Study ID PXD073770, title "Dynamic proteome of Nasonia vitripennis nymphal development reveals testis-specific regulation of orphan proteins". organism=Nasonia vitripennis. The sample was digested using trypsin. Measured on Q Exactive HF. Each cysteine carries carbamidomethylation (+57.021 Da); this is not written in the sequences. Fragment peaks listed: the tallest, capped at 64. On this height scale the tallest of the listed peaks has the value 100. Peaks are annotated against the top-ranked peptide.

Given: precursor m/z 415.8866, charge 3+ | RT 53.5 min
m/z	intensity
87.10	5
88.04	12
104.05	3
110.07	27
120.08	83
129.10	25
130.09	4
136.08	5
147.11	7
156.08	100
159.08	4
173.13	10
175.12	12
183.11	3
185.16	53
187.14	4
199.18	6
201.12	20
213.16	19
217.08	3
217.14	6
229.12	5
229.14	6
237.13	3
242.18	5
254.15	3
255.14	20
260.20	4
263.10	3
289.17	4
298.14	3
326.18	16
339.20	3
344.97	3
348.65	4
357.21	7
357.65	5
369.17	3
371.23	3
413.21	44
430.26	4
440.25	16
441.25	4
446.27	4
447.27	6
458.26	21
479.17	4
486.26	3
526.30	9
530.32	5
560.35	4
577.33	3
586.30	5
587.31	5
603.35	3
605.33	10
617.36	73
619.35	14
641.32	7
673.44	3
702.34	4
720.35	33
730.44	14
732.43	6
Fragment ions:
m/z 156.08: y1
m/z 120.08: imm F
m/z 413.21: y4
m/z 720.35: b6
m/z 110.07: imm H
m/z 458.26: b4
m/z 255.14: y2
m/z 201.12: internal LS
m/z 326.18: y3
m/z 440.25: b4-H2O
m/z 88.04: imm D
m/z 173.13: internal LS-CO
m/z 605.33: b5
m/z 526.30: y5
m/z 641.32: y6
m/z 357.21: b3
m/z 587.31: b5-H2O
m/z 242.18: b2
m/z 159.08: internal SA
m/z 430.26: a4
m/z 479.17: internal DTFD
m/z 702.34: b6-H2O
m/z 577.33: a5
m/z 263.10: internal FD
m/z 339.20: b3-H2O
m/z 183.11: internal LS-H2O
m/z 237.13: y2-H2O
m/z 217.08: internal DT
m/z 371.23: internal LSAV
Leading candidate: KLDTFDLSAVH
P(correct): 99%
Mods: none | Calculated mass: 1244.6401 Da | Cleavages seen: 9 of 10 | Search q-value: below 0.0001 | Species: Nasonia vitripennis | Order taken from the database: K1-L2